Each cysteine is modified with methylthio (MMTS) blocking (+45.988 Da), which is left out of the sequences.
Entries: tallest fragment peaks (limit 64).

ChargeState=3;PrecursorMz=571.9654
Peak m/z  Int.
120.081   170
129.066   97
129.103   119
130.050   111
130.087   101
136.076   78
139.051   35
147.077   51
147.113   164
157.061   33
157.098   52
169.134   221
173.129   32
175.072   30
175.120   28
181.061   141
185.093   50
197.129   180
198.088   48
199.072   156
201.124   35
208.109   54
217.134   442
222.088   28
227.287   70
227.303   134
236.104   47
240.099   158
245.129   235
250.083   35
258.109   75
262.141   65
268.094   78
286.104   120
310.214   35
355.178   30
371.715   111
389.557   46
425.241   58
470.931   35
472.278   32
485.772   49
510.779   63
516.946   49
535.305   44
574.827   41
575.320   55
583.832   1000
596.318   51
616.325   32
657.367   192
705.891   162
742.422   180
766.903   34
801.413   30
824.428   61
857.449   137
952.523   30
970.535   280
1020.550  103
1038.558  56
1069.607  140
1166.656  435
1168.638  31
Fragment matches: {"imm(F)": 120.081, "y1-H2O": 129.103, "b1": 130.050, "y1-NH3": 130.087, "int SS-CO": 147.077, "y1": 147.113, "int SS-H2O": 157.061, "int SP-CO": 157.098, "int PV-CO": 169.134, "int SS": 175.072, "int SP": 185.093, "int PV": 197.129, "b2-H2O": 199.072, "int PF-CO": 217.134, "int PF": 245.129, "y2": 262.141, "b3-H2O": 286.104, "int PVL": 310.214, "y6^2": 371.715, "int PVLD": 425.241, "y12^3": 470.931, "y4": 472.278, "y8^2": 485.772, "y9^2": 535.305, "y10-H2O^2": 574.827, "y10-NH3^2": 575.320, "y10^2": 583.832, "y11^2": 657.367, "y12^2": 705.891, "y6": 742.422, "b8": 857.449, "y8-H2O": 952.523, "y8": 970.535, "y9": 1069.607, "y10": 1166.656}
Peptide: (+42.01)-SSSPFPVLDNRPIDK (confidence 99%)
PTMs: acetylation on the N-terminus; Elemental formula: C76H120N20O25; Error: +0.6 ppm; Intensity explained: 75%; Bond coverage: 11 of 14; Measured neutral mass: 1712.874 Da; Residues the ladder does not order: N10-R11, P12-I13

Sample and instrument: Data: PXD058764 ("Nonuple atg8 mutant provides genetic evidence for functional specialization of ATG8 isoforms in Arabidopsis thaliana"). Taxonomy: Arabidopsis thaliana. Sample conditions: strain: Col-0; material: seedlings, 7-day-old; extract: streptavidin pull-down of biotinylated proteins, on-bead trypsin digest. Proteolysis was carried out with trypsin. Instrument and fragmentation method: Orbitrap Exploris 480, HCD.